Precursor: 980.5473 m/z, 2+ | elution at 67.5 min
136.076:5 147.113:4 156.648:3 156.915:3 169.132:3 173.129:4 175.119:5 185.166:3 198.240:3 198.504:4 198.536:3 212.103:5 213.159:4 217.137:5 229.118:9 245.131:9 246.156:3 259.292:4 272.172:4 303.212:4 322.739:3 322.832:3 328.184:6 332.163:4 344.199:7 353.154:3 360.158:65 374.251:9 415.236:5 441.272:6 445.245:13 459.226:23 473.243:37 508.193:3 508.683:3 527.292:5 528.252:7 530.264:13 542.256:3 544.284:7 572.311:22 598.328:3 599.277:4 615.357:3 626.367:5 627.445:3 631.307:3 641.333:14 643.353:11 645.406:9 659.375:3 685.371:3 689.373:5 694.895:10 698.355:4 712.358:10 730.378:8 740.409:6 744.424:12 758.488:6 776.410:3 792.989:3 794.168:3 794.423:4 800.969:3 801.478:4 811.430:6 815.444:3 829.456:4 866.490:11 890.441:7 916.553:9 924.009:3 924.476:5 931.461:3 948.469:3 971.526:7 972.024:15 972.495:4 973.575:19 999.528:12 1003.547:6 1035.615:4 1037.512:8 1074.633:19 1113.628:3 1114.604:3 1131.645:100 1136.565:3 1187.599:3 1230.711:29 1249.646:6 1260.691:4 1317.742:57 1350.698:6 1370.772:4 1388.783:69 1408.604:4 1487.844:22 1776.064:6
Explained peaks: 147.113 y1 +K, 303.212 y2 +R, 374.251 y3 +A, 645.406 y6 +TGI, 758.488 y7 +I, 916.553 y9 +GT, 973.575 y10 +G, 1074.633 y11 +T, 1131.645 y12 +G, 1230.711 y13 +V, 1317.742 y14 +S, 659.375 y14^2+, 1388.783 y15 +A, 694.895 y15^2+, 1487.844 y16 +V, 744.424 y16^2+, 800.969 y17^2+ +L, 866.490 y18^2+ +M, 924.009 y19^2+ +D, 229.118 b2 +LD, 360.158 b3 +M, 473.243 b4 +L, 572.311 b5 +V, 643.353 b6 +A, 730.378 b7 +S, 829.456 b8 +V, 1113.628 y12-H2O, 1114.604 y12-NH3, 1370.772 y15-H2O, 712.358 b7-H2O, 811.430 b8-H2O, 332.163 a3, 445.245 a4, 972.024 precursor-NH3^2+, 185.166 internal-LV-CO, 213.159 internal-LV, 217.137 internal-ML-CO, 245.131 internal-ML, 344.199 internal-MLV, 415.236 internal-MLVA, 459.226 internal-DMLV, 801.478 y17^2+ isotope
Top hit: LDMLVASVGTGGTITGIARK
Reliability: high, 99%
Chemical formula: C84H150N24O27S | Error: -1.1 ppm | Bond coverage: 16 of 19 | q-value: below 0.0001 | Species: Homo sapiens | Neutral mass: 1959.080 Da | Order not shown by the fragments: G12-T13, T15-I17

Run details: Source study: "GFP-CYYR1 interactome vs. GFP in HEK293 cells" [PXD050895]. The sample was taken from Homo sapiens. Recorded for this sample: strain: HEK293; material: cell lysate; extract: GFP-Trap affinity pull-down. The digestion used trypsin. The spectra come from Q Exactive HF-X, and fragmentation was by HCD.